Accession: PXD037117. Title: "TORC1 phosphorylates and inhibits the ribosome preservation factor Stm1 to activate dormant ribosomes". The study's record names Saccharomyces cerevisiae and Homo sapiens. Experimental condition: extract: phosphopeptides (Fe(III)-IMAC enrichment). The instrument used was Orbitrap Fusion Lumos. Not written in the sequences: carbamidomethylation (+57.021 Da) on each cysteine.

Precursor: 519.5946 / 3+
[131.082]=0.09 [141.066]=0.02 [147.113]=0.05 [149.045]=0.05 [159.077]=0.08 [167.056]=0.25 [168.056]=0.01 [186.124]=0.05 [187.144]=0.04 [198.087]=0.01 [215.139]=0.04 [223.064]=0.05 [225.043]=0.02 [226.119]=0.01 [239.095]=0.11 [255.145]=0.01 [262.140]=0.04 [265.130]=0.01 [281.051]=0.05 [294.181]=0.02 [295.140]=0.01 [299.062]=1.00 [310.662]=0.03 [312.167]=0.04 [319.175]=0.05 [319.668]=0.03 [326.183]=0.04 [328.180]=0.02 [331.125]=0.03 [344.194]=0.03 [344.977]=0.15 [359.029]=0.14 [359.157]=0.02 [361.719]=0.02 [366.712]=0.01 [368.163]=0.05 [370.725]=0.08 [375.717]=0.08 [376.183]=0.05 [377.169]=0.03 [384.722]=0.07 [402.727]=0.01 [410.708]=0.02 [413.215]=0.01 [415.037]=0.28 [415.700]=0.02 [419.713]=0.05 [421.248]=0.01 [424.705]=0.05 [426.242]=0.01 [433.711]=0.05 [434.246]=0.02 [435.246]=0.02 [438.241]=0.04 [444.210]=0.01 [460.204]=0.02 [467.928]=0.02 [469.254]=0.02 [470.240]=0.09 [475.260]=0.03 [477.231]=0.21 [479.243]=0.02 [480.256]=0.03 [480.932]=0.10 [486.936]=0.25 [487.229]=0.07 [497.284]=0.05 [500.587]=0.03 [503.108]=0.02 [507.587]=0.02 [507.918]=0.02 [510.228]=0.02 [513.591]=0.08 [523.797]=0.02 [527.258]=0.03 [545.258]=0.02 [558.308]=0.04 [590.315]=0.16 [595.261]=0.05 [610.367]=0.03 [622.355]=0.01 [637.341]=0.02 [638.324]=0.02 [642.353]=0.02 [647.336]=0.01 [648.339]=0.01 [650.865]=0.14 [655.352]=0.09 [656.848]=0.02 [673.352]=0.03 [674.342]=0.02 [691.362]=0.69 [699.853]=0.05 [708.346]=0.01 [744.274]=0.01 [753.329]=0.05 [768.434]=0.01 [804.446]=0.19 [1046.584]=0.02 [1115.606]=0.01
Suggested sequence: GTGKS(ph)NKITITNDK
Confidence: secure
Alternatives: none
Mods: phosphorylation on S5; Formula: C61H110N19O26P; Monoisotopic mass: 1555.7607 Da; Matched intensity: 48%; Cleavages seen: 11 of 13; Observed mass: 1555.762 Da; Stretches of unproven order: G3-K4, N6-K7
Interpreted peaks: 131.082 = a(2)+; 141.066 = b(2)-H2O+; 147.113 = y(1)+; 159.077 = b(2)+; 186.124 = int GK; 187.144 = int IT-CO; 198.087 = b(3)-H2O+; 215.139 = int IT; 262.140 = y(2)+; 326.183 = b(4)-H2O+; 328.180 = b(7)-H3PO4++; 331.125 = int TND; 344.194 = b(4)+; 359.157 = y(3)-NH3+; 368.163 = b(7)-H2O++; 376.183 = y(3)+; 377.169 = b(7)++; 384.722 = b(8)-H3PO4++; 402.727 = y(7)++; 413.215 = b(5)-H3PO4+; 424.705 = b(8)-H2O++; 433.711 = b(8)++; 435.246 = b(9)-H3PO4++; 444.210 = int ITND; 460.204 = y(4)-NH3+; 477.231 = y(4)+; 486.936 = precursor-H3PO4+++; 500.587 = y(13)+++; 513.591 = precursor-H2O+++; 523.797 = y(9)++; 527.258 = b(6)-H3PO4+; 558.308 = y(10)-H3PO4++; 590.315 = y(5)+; 622.355 = y(11)-H3PO4++; 650.865 = y(12)-H3PO4++; 655.352 = b(7)-H3PO4+; 656.848 = b(13)-H3PO4++; 673.352 = y(6)-H2O+; 674.342 = y(6)-NH3+; 691.362 = y(6)+; 699.853 = y(12)++; 753.329 = b(7)+; 768.434 = b(8)-H3PO4+; 804.446 = y(7)+; 1046.584 = y(9)+; 1115.606 = y(10)-H3PO4+